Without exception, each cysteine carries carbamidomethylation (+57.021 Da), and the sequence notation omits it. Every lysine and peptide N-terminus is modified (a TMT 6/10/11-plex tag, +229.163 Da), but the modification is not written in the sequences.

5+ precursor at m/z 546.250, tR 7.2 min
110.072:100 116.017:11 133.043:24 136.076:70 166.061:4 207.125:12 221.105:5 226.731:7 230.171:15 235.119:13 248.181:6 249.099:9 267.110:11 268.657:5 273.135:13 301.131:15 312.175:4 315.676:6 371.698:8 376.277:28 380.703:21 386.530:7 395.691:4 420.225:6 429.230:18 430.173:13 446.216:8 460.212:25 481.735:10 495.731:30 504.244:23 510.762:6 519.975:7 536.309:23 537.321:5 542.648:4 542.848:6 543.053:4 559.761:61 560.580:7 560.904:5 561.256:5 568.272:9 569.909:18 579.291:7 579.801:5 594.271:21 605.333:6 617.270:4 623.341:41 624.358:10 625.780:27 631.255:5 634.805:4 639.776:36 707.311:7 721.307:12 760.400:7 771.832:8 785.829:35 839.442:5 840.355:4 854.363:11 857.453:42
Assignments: immonium H = 110.072 | immonium Y = 136.076 | b7 2+ = 559.761 | y5 = 857.453 | y3 = 623.341 | b8 2+ = 639.776 | b10 2+ = 785.829 | b6 2+ = 495.731 | y1 = 376.277 | b5 2+ = 460.212 | immonium C(cam) = 133.043 | y2 = 536.309 | y4 2+ = 380.703 | y5 2+ = 429.230 | b11 3+ = 569.909 | int(HY) = 301.131 | whole tag = 230.171 | int(HY-CO) = 273.135 | int(PH) = 235.119 | int(YEH) = 430.173 | int(PH-CO) = 207.125 | b9 2+ = 721.307 | b11 2+ = 854.363 | int(EH) = 267.110 | int(EH-H2O) = 249.099 | y4-H2O 2+ = 371.698 | y4 = 760.400 | y7 2+ = 579.291 | y7 3+ = 386.530 | y5-H2O 2+ = 420.225 | b3 2+ = 315.676 | y6 2+ = 510.762 | y3-H2O = 605.333 | precursor-NH3 5+ = 542.848 | y5-H2O = 839.442 | y2 13C = 537.321 | y7 2+ 13C = 579.801 | y2 2+ = 268.657 | b4 2+ = 395.691 | y3 2+ = 312.175 | precursor-H2O 5+ = 542.648 | y8-H2O 2+ = 634.805 | precursor-NH3 5+ 13C = 543.053
Peptide matches:
1) ERDCEAQCYEHYPHSCK | 90%
Modifications: only the fixed ones; Chemical formula: C108[13C]8H173N31[15N]2O37S3; Calculated mass: 2726.2041 Da; Explained intensity: 80%; Bond coverage: 14 of 16; Order taken from the database: E1-D3

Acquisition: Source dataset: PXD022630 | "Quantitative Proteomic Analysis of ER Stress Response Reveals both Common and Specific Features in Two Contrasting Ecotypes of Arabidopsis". The sample was sourced from Arabidopsis thaliana. Experimental condition: material: whole seedlings. The protein sample was treated with trypsin for digestion. Recorded with HCD fragmentation (instrument: Q Exactive).